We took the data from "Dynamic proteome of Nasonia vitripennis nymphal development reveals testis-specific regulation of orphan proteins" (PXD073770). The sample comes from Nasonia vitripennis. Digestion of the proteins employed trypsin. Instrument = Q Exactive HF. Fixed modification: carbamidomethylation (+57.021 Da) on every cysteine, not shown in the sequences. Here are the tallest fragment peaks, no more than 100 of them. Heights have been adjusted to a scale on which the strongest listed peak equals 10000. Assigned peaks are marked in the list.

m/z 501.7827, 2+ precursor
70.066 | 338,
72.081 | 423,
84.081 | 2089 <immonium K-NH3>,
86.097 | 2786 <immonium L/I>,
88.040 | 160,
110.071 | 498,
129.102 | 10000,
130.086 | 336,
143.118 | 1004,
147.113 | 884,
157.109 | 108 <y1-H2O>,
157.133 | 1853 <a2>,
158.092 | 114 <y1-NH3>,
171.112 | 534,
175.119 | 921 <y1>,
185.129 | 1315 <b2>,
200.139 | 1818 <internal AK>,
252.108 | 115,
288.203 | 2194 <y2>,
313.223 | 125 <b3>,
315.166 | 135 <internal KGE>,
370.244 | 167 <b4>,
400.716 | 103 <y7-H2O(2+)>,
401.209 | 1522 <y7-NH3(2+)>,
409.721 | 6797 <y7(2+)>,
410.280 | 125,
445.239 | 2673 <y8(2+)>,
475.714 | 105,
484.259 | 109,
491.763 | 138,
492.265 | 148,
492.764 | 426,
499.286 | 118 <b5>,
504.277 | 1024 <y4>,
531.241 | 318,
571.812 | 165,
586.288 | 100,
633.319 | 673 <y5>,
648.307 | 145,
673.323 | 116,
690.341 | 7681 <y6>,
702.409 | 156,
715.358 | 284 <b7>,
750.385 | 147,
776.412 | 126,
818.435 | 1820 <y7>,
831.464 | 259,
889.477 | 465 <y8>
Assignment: LAKGESEIR
Posterior probability: 0.99
Modifications: none
Elemental formula: C42H75N13O15
Error: +0.3 ppm
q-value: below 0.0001